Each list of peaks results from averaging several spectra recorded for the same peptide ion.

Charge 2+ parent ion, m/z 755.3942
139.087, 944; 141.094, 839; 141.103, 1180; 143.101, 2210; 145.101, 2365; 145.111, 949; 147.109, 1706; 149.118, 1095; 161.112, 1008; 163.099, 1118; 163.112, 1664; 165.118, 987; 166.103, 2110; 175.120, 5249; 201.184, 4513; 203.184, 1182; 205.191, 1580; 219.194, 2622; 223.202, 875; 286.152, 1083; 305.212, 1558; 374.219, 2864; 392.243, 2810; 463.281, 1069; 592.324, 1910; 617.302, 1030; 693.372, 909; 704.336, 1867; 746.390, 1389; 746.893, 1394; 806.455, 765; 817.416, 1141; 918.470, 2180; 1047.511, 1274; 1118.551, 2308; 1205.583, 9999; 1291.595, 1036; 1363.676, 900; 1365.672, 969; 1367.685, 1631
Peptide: [+304.2054]-SAETLSGGEAQR
Estimated probability: 99%
Other possibilities: none
Intensity explained: 41% | Organism: Escherichia coli | Stretches of unproven order: G7-E9, A10-Q11
Explained peaks:
139.087, 944 [none]; 141.094, 839 [none]; 141.103, 1180 [none]; 143.101, 2210 [none]; 145.101, 2365 [none]; 145.111, 949 [none]; 147.109, 1706 [none]; 149.118, 1095 [none]; 161.112, 1008 [none]; 163.099, 1118 [none]; 163.112, 1664 [none]; 165.118, 987 [none]; 166.103, 2110 [none]; 175.120, 5249 [y1+]; 201.184, 4513 [none]; 203.184, 1182 [none]; 205.191, 1580 [none]; 219.194, 2622 [none]; 223.202, 875 [none]; 286.152, 1083 [y2-NH3+]; 305.212, 1558 [tag ion]; 374.219, 2864 [y3+]; 392.243, 2810 [b1+]; 463.281, 1069 [b2+]; 592.324, 1910 [b3+]; 617.302, 1030 [y6+]; 693.372, 909 [b4+]; 704.336, 1867 [y7+]; 746.390, 1389 [p-H2O++]; 746.893, 1394 [p-NH3++]; 806.455, 765 [b5+]; 817.416, 1141 [y8+]; 918.470, 2180 [y9+]; 1047.511, 1274 [y10+]; 1118.551, 2308 [y11+]; 1205.583, 9999 [none]; 1291.595, 1036 [none]; 1363.676, 900 [none]; 1365.672, 969 [none]; 1367.685, 1631 [none]

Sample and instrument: This one is from Escherichia coli. Acquired with HCD fragmentation.